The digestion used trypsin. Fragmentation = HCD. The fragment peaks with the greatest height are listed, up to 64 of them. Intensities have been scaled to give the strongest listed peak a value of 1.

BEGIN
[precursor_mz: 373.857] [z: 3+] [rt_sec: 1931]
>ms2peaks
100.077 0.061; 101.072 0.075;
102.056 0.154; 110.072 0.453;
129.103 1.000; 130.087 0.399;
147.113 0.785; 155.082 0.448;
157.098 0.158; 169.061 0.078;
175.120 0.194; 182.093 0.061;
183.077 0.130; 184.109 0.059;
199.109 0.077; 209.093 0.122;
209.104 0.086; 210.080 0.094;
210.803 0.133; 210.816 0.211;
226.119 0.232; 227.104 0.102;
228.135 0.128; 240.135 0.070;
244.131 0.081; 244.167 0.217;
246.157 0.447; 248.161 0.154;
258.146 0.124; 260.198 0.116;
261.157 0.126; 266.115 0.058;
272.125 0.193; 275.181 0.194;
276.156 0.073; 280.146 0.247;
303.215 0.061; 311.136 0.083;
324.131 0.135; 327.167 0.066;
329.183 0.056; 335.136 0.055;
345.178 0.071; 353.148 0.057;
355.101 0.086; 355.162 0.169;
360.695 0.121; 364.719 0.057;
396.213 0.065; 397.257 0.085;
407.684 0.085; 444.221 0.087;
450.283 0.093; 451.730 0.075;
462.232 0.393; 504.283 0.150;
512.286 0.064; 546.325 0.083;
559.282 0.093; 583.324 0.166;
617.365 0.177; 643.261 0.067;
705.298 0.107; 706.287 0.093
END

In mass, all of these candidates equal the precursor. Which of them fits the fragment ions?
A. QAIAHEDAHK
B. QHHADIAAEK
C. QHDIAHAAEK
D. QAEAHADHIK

D, which is QAEAHADHIK. b and y ions with a match: 1 for A, 2 for B, 2 for C and 7 for D.

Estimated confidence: 99%
Fragment annotation:
m/z 129.103: y1-H2O
m/z 147.113: y1
m/z 110.072: imm(H)
m/z 130.087: y1-NH3
m/z 272.125: int(AEA)
m/z 583.324: y5
m/z 102.056: imm(E)
m/z 324.131: int(HAD)
m/z 183.077: b2-NH3
m/z 360.695: y6++
m/z 260.198: y2
m/z 705.298: b7-H2O
m/z 706.287: b7-NH3
m/z 397.257: y3
m/z 311.136: b3-H2O
m/z 101.072: a1
m/z 451.730: y8-H2O++
m/z 396.213: y7++
m/z 512.286: y4
m/z 182.093: b2-H2O
m/z 353.148: b7-H2O++